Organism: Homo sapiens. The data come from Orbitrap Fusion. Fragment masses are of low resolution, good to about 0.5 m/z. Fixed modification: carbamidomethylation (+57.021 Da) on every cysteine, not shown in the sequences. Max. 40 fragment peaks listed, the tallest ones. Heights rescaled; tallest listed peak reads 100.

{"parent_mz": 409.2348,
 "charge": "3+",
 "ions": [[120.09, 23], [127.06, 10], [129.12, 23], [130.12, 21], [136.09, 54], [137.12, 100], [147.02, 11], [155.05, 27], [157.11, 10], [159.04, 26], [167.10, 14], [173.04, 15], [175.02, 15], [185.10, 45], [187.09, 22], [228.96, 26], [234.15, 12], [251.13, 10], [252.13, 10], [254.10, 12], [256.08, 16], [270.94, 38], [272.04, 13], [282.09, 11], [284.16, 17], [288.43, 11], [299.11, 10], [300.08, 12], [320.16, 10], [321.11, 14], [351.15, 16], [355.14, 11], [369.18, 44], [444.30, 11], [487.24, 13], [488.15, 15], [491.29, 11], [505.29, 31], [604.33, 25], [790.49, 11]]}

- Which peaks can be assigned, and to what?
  {"159.04": "W immonium", "167.10": "y1-H2O", "185.10": "y1", "234.15": "b2-H2O", "252.13": "b2", "254.10": "y2-H2O", "321.11": "b3-H2O", "351.15": "y3-H2O", "369.18": "y3", "444.30": "y7++", "487.24": "y4-H2O", "505.29": "y4", "604.33": "y5", "790.49": "y6"}

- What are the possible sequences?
  K(+8)DSPWVK(+8)PSR(+10)
Chance of being right: 0.99

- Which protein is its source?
  Histone-lysine N-methyltransferase EHMT2 (EHMT2, Q96KQ7), residues 348 to 357.

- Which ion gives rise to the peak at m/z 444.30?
  m/z 444.30: y7++, the last 7 residues (PWVKPSR), charge 2+.

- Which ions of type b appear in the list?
  b2.